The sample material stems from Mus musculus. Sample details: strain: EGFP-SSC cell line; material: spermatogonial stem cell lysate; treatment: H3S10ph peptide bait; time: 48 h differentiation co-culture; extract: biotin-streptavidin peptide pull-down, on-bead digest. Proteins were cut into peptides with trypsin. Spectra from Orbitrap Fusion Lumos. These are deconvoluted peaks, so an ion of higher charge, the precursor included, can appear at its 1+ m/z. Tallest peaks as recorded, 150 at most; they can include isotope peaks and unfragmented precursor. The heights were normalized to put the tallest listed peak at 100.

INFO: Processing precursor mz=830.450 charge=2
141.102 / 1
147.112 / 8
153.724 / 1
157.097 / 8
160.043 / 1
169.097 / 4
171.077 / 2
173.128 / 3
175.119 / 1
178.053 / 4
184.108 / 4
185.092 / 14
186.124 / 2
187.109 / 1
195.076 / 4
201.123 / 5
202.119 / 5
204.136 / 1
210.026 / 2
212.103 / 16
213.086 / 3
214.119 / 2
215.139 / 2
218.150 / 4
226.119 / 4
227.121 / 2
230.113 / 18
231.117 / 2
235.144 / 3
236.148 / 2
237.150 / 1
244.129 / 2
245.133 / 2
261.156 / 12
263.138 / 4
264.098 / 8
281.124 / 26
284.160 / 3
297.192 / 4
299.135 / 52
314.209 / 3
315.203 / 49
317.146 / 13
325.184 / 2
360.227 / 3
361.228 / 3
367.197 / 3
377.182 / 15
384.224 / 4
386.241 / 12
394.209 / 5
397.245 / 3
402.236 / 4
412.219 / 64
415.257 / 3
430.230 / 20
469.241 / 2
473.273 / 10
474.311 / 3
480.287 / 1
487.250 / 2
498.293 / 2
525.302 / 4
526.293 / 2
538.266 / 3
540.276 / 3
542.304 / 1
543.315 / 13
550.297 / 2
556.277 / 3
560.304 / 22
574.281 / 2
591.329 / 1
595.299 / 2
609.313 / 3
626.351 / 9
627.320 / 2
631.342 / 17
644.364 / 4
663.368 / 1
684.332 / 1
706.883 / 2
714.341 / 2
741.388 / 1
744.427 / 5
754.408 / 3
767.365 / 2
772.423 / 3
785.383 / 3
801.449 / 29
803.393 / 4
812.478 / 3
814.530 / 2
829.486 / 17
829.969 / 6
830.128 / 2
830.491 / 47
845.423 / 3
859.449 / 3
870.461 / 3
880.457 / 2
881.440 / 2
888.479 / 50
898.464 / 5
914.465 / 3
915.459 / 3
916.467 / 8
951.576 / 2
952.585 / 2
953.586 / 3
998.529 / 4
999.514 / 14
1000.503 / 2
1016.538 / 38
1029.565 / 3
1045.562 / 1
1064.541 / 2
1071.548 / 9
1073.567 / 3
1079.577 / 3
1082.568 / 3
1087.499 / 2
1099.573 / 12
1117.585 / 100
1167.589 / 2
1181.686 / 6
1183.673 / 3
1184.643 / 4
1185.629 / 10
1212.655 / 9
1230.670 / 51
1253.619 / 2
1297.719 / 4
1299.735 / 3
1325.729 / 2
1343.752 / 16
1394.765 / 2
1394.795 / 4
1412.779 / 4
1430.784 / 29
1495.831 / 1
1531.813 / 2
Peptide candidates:
- [Carbamidomethyl]-ATSLLTQSGLASSAPAK - 55%
- something else - 45%
Observed mass: 1658.885 Da
Annotation: 141.102 is internal AP-CO, 147.112 is y1, 169.097 is internal AP, 201.123 is y2-NH3, 202.119 is a2, 212.103 is b2-H2O, 215.139 is internal LT, 218.150 is y2, 230.113 is b2, 231.117 is b2 M+1, 297.192 is y3-H2O, 299.135 is b3-H2O, 314.209 is internal SLL, 315.203 is y3, 317.146 is b3, 386.241 is y4, 402.236 is a4, 412.219 is b4-H2O, 415.257 is internal TSLL, 430.230 is b4, 473.273 is y5, 525.302 is b5-H2O, 543.315 is b5, 550.297 is y12-H2O^2, 560.304 is y6, 626.351 is b6-H2O, 631.342 is y7, 644.364 is b6, 663.368 is y14-H2O^2, 744.427 is y8, 754.408 is b7-H2O, 772.423 is b7, 801.449 is y9, 859.449 is b8, 870.461 is y10-H2O, 888.479 is y10, 898.464 is b9-H2O, 916.467 is b9, 998.529 is y11-H2O, 999.514 is y11-NH3, 1016.538 is y11, 1029.565 is b10, 1099.573 is y12-H2O, 1117.585 is y12, 1212.655 is y13-H2O, 1230.670 is y13, 1343.752 is y14, 1412.779 is y15-H2O, 1430.784 is y15